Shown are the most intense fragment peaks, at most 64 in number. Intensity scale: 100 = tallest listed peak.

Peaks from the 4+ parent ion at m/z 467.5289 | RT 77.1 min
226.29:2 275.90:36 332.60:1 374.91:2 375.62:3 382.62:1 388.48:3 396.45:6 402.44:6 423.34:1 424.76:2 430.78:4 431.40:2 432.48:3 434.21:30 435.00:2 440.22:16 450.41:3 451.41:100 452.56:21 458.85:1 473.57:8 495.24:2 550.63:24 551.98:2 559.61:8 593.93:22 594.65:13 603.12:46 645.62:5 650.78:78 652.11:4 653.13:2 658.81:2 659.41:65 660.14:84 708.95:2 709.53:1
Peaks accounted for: 451.41 -> y1, 650.78 -> b9-H2O^2, 659.41 -> b9^2, 603.12 -> b8^2, 275.90 -> y2^2, 550.63 -> y2 or b7-H2O^2, 593.93 -> b8-H2O^2, 440.22 -> y5^2, 559.61 -> b7^2, 645.62 -> y3-H2O
Leading candidate: (tmtpro)-FAHTNIESLVK(tmtpro)
Probability correct: 0.99
Modifications: a TMTpro tag on the N-terminus and a TMTpro tag on K11
Formula: C73[13C]14H141N17[15N]4O23
Precursor mass error: +0.2 ppm
Share of listed intensity explained: 65%
Cleavages seen: 5 of 10
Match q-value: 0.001
Residues whose order the peaks leave open: F1-I6

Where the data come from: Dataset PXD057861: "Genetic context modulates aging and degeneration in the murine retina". Taxonomy: Mus musculus. Sample details: material: retina; mixed conditions: nine mouse strains at 4, 12 and 18 months, both sexes, plus pooled carrier channel. Digestion was done with trypsin. Fragment spectra were generated by CID and measured on Orbitrap Eclipse. The fragment scans are low resolution (about ±0.5 m/z).